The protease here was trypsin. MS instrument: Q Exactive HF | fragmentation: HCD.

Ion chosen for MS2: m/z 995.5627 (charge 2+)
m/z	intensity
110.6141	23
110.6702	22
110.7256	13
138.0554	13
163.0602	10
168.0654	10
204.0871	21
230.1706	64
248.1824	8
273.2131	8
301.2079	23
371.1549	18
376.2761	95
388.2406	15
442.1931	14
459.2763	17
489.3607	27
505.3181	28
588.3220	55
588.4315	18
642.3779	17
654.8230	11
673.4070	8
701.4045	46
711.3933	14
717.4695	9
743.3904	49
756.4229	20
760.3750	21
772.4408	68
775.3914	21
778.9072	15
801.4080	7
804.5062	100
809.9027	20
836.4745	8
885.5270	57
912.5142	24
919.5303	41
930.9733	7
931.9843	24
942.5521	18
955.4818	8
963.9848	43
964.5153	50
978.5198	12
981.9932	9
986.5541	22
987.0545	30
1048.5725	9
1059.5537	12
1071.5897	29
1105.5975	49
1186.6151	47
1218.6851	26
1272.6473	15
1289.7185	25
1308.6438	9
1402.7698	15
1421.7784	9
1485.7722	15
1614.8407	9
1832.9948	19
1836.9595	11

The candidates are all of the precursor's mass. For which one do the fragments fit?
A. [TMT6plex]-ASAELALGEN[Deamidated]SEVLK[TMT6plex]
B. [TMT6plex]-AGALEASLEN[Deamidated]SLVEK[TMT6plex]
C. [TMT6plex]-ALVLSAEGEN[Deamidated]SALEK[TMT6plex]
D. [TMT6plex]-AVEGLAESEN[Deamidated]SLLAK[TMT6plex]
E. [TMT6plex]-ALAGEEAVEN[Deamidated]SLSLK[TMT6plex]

A, [TMT6plex]-ASAELALGEN[Deamidated]SEVLK[TMT6plex]. b and y ions matched: 21 for A, 12 for B, 5 for C, 4 for D and 4 for E.

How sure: 0.99
Fragment ions: 230.1706 -> tag ion | 273.2131 -> a1 | 301.2079 -> b1 | 376.2761 -> y1 | 388.2406 -> b2 | 459.2763 -> b3 | 489.3607 -> y2 | 588.3220 -> b4 | 588.4315 -> y3 | 673.4070 -> a5 | 701.4045 -> b5 | 717.4695 -> y4 | 772.4408 -> b6 | 804.5062 -> y5 | 885.5270 -> b7 | 919.5303 -> y6 | 942.5521 -> b8 | 986.5541 -> precursor-18(2+) | 987.0545 -> precursor-17(2+) | 1048.5725 -> y7 | 1071.5897 -> b9 | 1105.5975 -> y8 | 1186.6151 -> b10 | 1218.6851 -> y9 | 1289.7185 -> y10 | 1614.8407 -> b14